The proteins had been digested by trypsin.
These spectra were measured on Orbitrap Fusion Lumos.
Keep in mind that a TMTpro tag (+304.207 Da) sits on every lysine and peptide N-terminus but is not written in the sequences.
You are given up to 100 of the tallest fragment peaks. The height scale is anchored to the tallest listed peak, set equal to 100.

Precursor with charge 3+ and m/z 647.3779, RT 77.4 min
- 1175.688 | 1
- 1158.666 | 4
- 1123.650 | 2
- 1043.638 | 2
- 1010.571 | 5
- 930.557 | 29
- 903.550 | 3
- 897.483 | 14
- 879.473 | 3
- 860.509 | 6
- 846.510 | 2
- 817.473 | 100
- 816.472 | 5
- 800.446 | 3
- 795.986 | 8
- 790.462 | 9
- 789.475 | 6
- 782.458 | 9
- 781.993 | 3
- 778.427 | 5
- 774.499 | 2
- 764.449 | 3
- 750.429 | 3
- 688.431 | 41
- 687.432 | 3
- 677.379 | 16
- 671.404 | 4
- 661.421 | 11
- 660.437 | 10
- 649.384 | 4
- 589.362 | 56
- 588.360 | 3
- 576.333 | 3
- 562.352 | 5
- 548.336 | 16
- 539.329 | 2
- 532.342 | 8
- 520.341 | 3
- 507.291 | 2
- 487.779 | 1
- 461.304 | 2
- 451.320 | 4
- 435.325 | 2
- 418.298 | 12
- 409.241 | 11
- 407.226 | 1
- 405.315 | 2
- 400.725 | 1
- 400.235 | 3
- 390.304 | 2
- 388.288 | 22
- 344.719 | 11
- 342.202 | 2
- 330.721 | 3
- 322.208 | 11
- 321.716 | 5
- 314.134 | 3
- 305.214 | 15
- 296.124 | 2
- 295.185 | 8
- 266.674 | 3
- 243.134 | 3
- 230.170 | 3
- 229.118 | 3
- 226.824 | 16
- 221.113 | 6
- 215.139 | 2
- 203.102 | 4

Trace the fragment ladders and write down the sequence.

Precursor m/z 647.3779 at 3+ works out to 1939.112 Da neutral mass.

y ions read from the C-terminal end; the starting point is water plus a proton (19.018):
y2 221.113: +202.095 = a gap that could be A + M, or C + V, or T + T
y4 782.458: +561.345 = a gap that could be E + K(+304.21)
y5 897.483: +115.025 = D
y6 1010.571: +113.088 = L/I
y7 1123.650: +113.079 = L/I
Last y ion to whole peptide (MH+): 816.47 = a gap of unknown composition

b series, N-terminal end first, starting from the mass of a proton (1.007):
b1 418.298: +417.291 = L/I with the terminal +304.21
b2 532.342: +114.044 = N
b3 589.362: +57.020 = G
b4 688.431: +99.069 = V
b5 817.473: +129.042 = E
b6 930.557: +113.084 = L/I
b7 1043.638: +113.081 = L/I
b8 1158.666: +115.028 = D

Reading, N- to C-terminus: LNGVELLD[561.345][202.095] (unresolved stretches are given as masses). L stands for leucine or isoleucine, which have the same mass.

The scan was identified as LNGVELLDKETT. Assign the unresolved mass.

K[TMTpro]E weighs 561.345, for the gap of 561.345.
TT weighs 202.095, for the gap of 202.095.
Whole peptide: calculated 1939.112 Da, measured 1939.112.

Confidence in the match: 0.99
Ion assignments:
203.10: y2-H2O
215.14: int. EL-CO
221.11: y2
229.12: int. VE
243.13: int. EL
305.21: tag ion
342.20: int. VEL
390.30: a1
418.30: b1
520.34: int. DK-CO
532.34: b2
548.34: int. DK
562.35: int. KE
589.36: b3
660.44: a4
661.42: int. LDK
671.40: b4-NH3
677.38: int. DKE
688.43: b4
764.45: y4-H2O
774.50: int. LLDK
778.43: int. DKET
782.46: y4
789.48: a5
790.46: int. LDKE
795.99: b9^2+
800.45: b5-NH3
817.47: b5
860.51: b10^2+
879.47: y5-H2O
897.48: y5
930.56: b6
1010.57: y6
1043.64: b7
1123.65: y7
1158.67: b8